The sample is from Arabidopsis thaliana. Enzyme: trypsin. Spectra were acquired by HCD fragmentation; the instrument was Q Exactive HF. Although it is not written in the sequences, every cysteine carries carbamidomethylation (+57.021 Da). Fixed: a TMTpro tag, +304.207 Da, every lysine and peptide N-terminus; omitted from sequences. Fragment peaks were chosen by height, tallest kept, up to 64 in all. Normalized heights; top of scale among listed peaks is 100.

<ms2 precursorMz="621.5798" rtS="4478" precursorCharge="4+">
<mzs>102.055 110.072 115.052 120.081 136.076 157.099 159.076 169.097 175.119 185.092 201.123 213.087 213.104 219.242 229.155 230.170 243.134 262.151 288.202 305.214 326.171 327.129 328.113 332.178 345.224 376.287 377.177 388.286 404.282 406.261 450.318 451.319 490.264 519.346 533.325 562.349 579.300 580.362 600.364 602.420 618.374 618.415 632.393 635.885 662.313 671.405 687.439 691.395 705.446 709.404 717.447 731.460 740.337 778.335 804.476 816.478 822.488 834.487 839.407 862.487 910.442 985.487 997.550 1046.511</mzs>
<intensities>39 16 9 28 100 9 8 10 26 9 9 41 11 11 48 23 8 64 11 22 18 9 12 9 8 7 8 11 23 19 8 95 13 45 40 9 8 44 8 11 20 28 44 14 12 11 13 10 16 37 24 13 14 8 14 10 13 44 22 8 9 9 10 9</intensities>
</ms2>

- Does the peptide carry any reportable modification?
  Yes. Mods: deamidation on N18.

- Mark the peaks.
  175.119 (y1), 262.151 (y2), 377.177 (y3), 490.264 (y4), 662.313 (y6), 1046.511 (y10), 404.282 (b1), 533.325 (b2), 632.393 (b3), 731.460 (b4), 376.287 (a1), 102.055 (imm E), 110.072 (imm H), 305.214 (tag ion)

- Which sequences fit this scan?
  VEVVTPEEHLGDVIGDLN(+0.98)SR - firm

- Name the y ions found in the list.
  y1, y2, y3, y4, y6 and y10.